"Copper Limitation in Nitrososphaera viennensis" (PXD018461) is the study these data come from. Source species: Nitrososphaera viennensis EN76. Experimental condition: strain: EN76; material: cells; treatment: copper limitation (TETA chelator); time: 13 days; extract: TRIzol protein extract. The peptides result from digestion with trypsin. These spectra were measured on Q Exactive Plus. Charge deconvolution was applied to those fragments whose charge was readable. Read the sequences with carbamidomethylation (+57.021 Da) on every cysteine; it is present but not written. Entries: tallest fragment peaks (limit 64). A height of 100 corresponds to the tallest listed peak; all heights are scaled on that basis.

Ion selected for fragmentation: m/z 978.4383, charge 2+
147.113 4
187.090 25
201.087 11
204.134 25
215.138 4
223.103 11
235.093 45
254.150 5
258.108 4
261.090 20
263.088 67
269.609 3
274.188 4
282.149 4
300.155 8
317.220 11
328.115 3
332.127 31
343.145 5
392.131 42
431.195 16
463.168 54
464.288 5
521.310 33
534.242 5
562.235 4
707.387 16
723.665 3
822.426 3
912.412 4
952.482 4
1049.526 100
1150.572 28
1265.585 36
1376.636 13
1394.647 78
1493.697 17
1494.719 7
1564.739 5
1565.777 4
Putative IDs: {"MMEAVEDTPMNWGFLGK": "very strong, 99%"}
Chemical formula: C86H130N20O26S3 | Calculated mass: 1954.8627 Da | Precursor mass error: -0.3 ppm | Bond coverage: 14 of 16 | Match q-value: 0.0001 | Species: Nitrososphaera viennensis | Observed mass: 1954.862 Da
Annotated peaks:
| m/z | ion |
|---|---|
| 147.113 | y1 |
| 201.087 | int EA |
| 204.134 | y2 |
| 235.093 | a2 |
| 261.090 | int ME |
| 263.088 | b2 |
| 300.155 | int EAV |
| 317.220 | y3 |
| 332.127 | int MEA |
| 343.145 | int PMN |
| 392.131 | b3 |
| 431.195 | int MEAV |
| 463.168 | b4 |
| 464.288 | y4 |
| 521.310 | y5 |
| 534.242 | a5 |
| 562.235 | b5 |
| 707.387 | y6 |
| 952.482 | y8 |
| 1049.526 | y9 |
| 1150.572 | y10 |
| 1265.585 | y11 |
| 1376.636 | y12-H2O |
| 1394.647 | y12 |
| 1493.697 | y13 |
| 1564.739 | y14 |